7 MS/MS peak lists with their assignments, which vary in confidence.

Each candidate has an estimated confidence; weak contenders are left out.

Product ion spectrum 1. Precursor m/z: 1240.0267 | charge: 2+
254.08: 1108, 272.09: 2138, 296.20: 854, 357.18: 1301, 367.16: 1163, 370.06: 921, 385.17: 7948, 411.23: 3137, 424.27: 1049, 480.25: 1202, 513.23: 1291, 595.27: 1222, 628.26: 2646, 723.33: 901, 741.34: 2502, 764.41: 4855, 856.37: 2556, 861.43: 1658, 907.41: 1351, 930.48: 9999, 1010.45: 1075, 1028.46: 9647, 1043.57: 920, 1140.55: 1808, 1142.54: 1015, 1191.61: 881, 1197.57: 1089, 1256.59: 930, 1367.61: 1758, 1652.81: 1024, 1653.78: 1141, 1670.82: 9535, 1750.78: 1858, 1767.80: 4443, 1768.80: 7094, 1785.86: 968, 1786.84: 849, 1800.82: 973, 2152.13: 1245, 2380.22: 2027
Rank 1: DSS[Phospho]IIDPGTEQDLPS[Phospho]PENSSVK[Label:2H(4)] - 0.70; DS[Phospho]SIIDPGTEQDLPS[Phospho]PENSSVK[Label:2H(4)] - 0.20
The peaks do not settle the modification site.
Neutral mass: 2478.039 Da
Ion assignments for the first candidate:
b3-H3PO4	272.09
internal-QDL	357.18
b3	370.06
b4-H3PO4	385.17
y4	424.27
internal-PGTEQ	513.23
internal-PGTEQD	628.26
y7	764.41
y9-H3PO4	930.48
y9-H2O	1010.45
y9	1028.46
y10-H3PO4	1043.57
y12-NH3	1367.61
y16-H3PO4	1670.82
y16-H2O	1750.78
y16	1768.80
y17-H3PO4	1785.86

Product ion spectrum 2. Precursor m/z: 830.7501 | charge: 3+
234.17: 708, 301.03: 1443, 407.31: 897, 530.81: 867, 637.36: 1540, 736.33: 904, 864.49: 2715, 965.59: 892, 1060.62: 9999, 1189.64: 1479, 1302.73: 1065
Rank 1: SSS[Phospho]APNVHINTIEPVNIDDLIR[Label:13C(6)] - 0.30; S[Phospho]SSAPNVHINTIEPVNIDDLIR[Label:13C(6)] - 0.25; SS[Phospho]SAPNVHINTIEPVNIDDLIR[Label:13C(6)] - 0.25; SSSAPNVHINT[Phospho]IEPVNIDDLIR[Label:13C(6)] - 0.05
The peaks do not settle the modification site.
Neutral mass: 2489.228 Da
Ion assignments for the first candidate:
y3	407.31
y9++	530.81
y5	637.36
y7	864.49
y9	1060.62
y10	1189.64
y11	1302.73

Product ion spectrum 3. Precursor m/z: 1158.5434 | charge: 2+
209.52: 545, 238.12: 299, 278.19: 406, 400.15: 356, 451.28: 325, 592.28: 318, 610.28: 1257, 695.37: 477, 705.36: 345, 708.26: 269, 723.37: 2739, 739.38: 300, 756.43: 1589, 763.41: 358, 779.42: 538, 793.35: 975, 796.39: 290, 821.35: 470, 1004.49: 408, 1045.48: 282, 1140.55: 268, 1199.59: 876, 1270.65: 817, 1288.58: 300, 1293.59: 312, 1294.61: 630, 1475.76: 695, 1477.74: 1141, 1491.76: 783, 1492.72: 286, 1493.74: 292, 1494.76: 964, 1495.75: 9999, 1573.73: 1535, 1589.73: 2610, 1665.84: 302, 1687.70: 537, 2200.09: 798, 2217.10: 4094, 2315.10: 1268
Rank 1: LPS[Phospho]DSAGIPQAGGEAEPHATAAGK[Label:2H(4)] - 0.55; LPSDS[Phospho]AGIPQAGGEAEPHATAAGK[Label:2H(4)] - 0.35
The peaks do not settle the modification site.
Neutral mass: 2315.072 Da
Ion assignments for the first candidate:
y5	451.28
b7-H3PO4	610.28
b7	708.26
b8-H3PO4	723.37
y16-H2O++	739.38
y8	756.43
a8	793.35
b8	821.35
y22-H3PO4++	1004.49
y13	1199.59
y14	1270.65
y16-H2O	1477.74
y16	1495.75
y18	1665.84

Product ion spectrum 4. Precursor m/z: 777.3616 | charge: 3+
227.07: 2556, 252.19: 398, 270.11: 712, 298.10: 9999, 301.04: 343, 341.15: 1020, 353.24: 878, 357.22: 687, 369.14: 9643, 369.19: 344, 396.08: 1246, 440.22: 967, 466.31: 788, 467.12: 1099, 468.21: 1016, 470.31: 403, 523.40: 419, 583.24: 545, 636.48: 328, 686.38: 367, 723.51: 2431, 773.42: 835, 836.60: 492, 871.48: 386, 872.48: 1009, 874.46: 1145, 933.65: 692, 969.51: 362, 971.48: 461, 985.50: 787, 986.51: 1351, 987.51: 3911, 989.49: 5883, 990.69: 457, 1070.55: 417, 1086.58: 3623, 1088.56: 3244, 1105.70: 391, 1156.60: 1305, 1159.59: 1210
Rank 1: ETADS[Phospho]HENNM[Oxidation]DGPISLIR[Label:13C(6)]PK[Label:2H(4)] - 0.65; ET[Phospho]ADSHENNM[Oxidation]DGPISLIR[Label:13C(6)]PK[Label:2H(4)] - 0.20
The peaks do not settle the modification site.
Neutral mass: 2329.063 Da
Ion assignments for the first candidate:
y4	523.40
y5	636.48
y6	723.51
y7	836.60
y8	933.65
y9	990.69
y10	1105.70

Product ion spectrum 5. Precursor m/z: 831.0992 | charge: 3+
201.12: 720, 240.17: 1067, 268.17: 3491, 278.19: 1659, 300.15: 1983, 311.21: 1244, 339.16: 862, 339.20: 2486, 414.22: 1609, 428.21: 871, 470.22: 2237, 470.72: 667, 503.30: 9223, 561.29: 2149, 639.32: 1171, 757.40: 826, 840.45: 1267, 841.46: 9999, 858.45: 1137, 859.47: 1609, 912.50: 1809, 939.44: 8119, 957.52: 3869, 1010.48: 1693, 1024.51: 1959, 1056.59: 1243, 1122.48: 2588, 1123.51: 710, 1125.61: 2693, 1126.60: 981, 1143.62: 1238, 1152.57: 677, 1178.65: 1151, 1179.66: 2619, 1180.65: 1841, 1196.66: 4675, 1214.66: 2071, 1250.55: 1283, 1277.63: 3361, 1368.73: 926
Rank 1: YIHFPVTVVSAPGLAPSAT[Phospho]PGAPR[Label:13C(6)] - 0.70; YIHFPVTVVSAPGLAPS[Phospho]ATPGAPR[Label:13C(6)] - 0.25
The peaks do not settle the modification site.
Neutral mass: 2490.276 Da
Ion assignments for the first candidate:
internal-VT	201.12
internal-PGL	268.17
y2	278.19
internal-APGL	339.20
b3	414.22
y5	503.30
b4	561.29
y13++	639.32
b6	757.40
b7-H2O	840.45
y9-H3PO4	841.46
b7	858.45
y10-H3PO4	912.50
y9	939.44
b8	957.52
y10	1010.48
b9	1056.59
b10-H2O	1125.61
b10	1143.62
y13-H3PO4	1179.66
b11-H2O	1196.66
b11	1214.66
y13	1277.63
b13	1368.73

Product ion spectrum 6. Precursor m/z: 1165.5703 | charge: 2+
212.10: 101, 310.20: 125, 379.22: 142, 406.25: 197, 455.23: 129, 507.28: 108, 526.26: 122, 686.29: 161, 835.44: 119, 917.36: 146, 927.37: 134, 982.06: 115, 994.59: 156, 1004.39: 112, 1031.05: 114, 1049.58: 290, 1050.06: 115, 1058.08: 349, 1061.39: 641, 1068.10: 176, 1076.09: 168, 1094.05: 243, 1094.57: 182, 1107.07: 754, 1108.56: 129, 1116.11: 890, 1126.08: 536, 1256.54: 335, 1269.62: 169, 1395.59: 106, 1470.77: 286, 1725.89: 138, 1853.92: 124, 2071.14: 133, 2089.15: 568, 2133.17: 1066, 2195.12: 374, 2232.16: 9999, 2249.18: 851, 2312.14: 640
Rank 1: R[Label:13C(6)]FS[Phospho]QGPTPAAAVPEGTAAEGAPR[Label:13C(6)] - 0.90
Neutral mass: 2329.126 Da; Order taken from the database: R1-F2, G5-T7, P8-V12, P13-E14, G15-E19, G20-R23
Ion assignments:
b2	310.20
b3-H3PO4	379.22
y4	406.25
b4-H3PO4	507.28
y9	835.44
b12	1269.62
y16	1470.77
y19	1725.89
y20	1853.92

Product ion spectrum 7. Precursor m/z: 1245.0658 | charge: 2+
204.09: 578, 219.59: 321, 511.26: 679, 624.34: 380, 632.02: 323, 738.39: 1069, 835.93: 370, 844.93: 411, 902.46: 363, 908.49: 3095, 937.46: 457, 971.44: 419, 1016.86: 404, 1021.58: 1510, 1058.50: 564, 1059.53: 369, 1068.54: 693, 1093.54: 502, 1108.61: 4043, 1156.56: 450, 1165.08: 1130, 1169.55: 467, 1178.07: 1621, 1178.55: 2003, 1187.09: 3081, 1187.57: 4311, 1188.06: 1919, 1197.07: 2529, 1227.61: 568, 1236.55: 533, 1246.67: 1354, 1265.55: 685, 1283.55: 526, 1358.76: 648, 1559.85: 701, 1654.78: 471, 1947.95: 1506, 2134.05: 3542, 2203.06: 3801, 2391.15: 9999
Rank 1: T[Phospho]SSSVGSDENSLHSLGLNLNTDR[Label:13C(6)] - 0.40; TSSS[Phospho]VGSDENSLHSLGLNLNTDR[Label:13C(6)] - 0.25; TSS[Phospho]SVGSDENSLHSLGLNLNTDR[Label:13C(6)] - 0.20; TS[Phospho]SSVGSDENSLHSLGLNLNTDR[Label:13C(6)] - 0.10
The peaks do not settle the modification site.
Neutral mass: 2488.117 Da
Ion assignments for the first candidate:
y4	511.26
y5	624.34
y6	738.39
y15-H2O++	835.93
y15++	844.93
y16++	902.46
y8	908.49
y17-NH3++	937.46
y9	1021.58
y10	1108.61
precursor-NH3++	1236.55
b13-H3PO4	1283.55
y12	1358.76
y14	1559.85
y18	1947.95
y20	2134.05
y21-H2O	2203.06

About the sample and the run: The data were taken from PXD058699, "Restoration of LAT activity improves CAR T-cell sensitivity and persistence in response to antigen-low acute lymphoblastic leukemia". Organism(s): Homo sapiens. Protease for the digest: trypsin. The mass spectrometer used for acquisition was Q Exactive HF-X. Note that fragments of known charge are reported as if singly charged.